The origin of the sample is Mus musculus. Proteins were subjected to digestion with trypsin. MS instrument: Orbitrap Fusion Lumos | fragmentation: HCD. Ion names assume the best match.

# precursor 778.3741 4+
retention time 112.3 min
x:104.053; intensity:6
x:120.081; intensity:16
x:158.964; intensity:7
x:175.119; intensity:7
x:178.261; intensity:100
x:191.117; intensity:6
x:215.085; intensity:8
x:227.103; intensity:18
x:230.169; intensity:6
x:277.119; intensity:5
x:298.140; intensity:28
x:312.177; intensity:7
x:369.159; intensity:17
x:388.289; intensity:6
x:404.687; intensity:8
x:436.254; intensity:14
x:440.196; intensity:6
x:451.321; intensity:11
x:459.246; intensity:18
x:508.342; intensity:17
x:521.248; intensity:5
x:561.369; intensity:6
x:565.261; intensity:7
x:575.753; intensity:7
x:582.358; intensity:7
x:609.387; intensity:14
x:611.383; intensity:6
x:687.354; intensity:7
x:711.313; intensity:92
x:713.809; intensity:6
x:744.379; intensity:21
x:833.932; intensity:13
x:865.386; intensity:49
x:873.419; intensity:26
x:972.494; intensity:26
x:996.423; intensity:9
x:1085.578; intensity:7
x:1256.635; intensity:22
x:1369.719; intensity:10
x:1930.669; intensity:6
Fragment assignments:
* 104.053 = immonium M
* 120.081 = immonium F
* 175.119 = y1
* 227.103 = EP internal
* 277.119 = FE internal
* 298.140 = PEA internal
* 312.177 = y2
* 436.254 = b1
* 459.246 = y3
* 687.354 = y5
* 711.313 = b3
* 744.379 = y6
* 833.932 = y15^2
* 865.386 = b5
* 873.419 = y7
* 972.494 = y8
* 996.423 = b6
* 1085.578 = y9
* 1256.635 = y11
* 1369.719 = y12
Proposed peptides:
1) (tmtpro)-MC(cam)DPGMTAFEPEALGNLVEGLDFHR	near certain, 99%
Mods: a TMTpro tag on the N-terminus and carbamidomethylation on C2; Chemical formula: C129[13C]7H209N33[15N]2O42S3; Monoisotopic mass: 3109.4632 Da; Error: +1.3 ppm; Share of listed intensity explained: 61%; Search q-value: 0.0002; Observed mass: 3109.467 Da; Residues the ladder does not order: C2-D3, P4-G5, T7-E10, P11-A13, G15-N16, L21-D22